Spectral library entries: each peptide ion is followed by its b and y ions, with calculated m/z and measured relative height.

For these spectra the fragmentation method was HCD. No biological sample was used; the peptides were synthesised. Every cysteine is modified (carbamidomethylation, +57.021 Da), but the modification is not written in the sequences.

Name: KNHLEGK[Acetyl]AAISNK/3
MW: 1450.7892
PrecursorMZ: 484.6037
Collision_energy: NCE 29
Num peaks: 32
147.113 21 y1
231.140 1 y4^2
247.148 1 b4^2
261.156 21 y2
266.658 2 y5^2
302.177 4 y6^2
311.669 15 b5^2
340.180 1 b6^2
348.188 66 y3
380.204 24 b3
387.229 7 y7^2
415.740 6 y8^2
425.233 63 b7^2
460.751 57 b8^2
461.272 60 y4
493.288 15 b4
496.270 42 b9^2
532.309 83 y5
536.803 1 y10^2
552.812 8 b10^2
596.328 7 b11^2
603.346 100 y6
605.333 9 y11^2
622.331 15 b5
653.349 4 b12^2
679.352 25 b6
773.452 7 y7
830.473 23 y8
849.458 13 b7
920.495 9 b8
959.516 5 y9
991.532 12 b9

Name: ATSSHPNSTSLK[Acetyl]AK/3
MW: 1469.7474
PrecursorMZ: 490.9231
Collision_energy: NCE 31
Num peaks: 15
147.113 11 y1
173.092 30 b2
218.150 16 y2
388.255 21 y3
494.277 18 y9^2
562.807 26 y10^2
588.372 30 y5
606.323 10 y11^2
627.310 2 b12^2
649.839 97 y12^2
689.419 7 y6
700.362 50 y13^2
776.451 13 y7
890.494 13 y8
987.547 100 y9

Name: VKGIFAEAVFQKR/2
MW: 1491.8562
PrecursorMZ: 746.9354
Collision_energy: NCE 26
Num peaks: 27
175.119 18 y1
228.171 25 b2
285.192 9 b3
303.214 6 y2
398.276 19 b4
431.272 7 y3
474.767 3 y8^2
545.345 11 b5
548.301 8 y9^2
578.341 19 y4
604.843 6 y10^2
616.382 10 b6
633.354 72 y11^2
677.409 16 y5
697.401 59 y12^2
745.424 9 b7
748.446 35 y6
816.461 7 b8
877.489 32 y7
915.530 7 b9
948.526 49 y8
1062.598 3 b10
1095.595 100 y9
1190.657 2 b11
1208.679 10 y10
1265.700 58 y11
1318.752 4 b12

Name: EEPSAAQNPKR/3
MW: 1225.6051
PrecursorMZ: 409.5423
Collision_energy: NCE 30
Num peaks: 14
175.119 20 y1
200.637 3 y3^2
259.092 13 b2
321.688 10 y5^2
357.206 33 y6^2
392.725 51 y7^2
400.267 35 y3
436.241 100 y8^2
484.767 56 y9^2
514.310 35 y4
642.368 29 y5
713.405 33 y6
784.442 26 y7
871.474 45 y8

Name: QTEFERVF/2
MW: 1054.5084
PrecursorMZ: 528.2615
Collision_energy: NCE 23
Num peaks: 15
166.086 100 y1
230.114 25 b2
265.155 14 y2
349.187 16 y5^2
359.156 3 b3
413.708 11 y6^2
421.256 58 y3
445.722 19 b7^2
464.232 5 y7^2
550.298 76 y4
635.267 3 b5
697.367 82 y5
826.409 68 y6
890.437 16 b7
927.457 12 y7

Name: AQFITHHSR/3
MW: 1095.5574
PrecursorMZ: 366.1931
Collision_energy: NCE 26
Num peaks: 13
175.119 9 y1
200.103 40 b2
262.151 22 y2
268.638 43 y4^2
319.162 76 y5^2
347.171 2 b3
375.704 36 y6^2
399.210 65 y3
449.238 69 y7^2
513.267 2 y8^2
536.269 41 y4
637.316 100 y5
750.401 11 y6

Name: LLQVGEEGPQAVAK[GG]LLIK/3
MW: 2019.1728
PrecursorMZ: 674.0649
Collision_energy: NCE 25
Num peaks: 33
147.113 11 y1
227.175 34 b2
260.197 14 y2
355.234 48 b3
364.755 2 y5^2
373.281 10 y3
400.274 3 y6^2
449.808 6 y7^2
454.302 17 b4
485.326 2 y8^2
486.365 6 y4
511.324 3 b5
597.882 9 y10^2
626.393 19 y11^2
640.366 6 b6
690.914 18 y12^2
728.503 8 y5
755.435 9 y13^2
767.915 3 b14^2
769.409 5 b7
783.946 100 y14^2
799.540 26 y6
824.457 6 b15^2
826.430 4 b8
833.480 87 y15^2
880.999 4 b16^2
897.510 69 y16^2
898.608 8 y7
954.052 12 y17^2
969.646 13 y8
1051.542 3 b10
1122.579 5 b11
1251.778 3 y11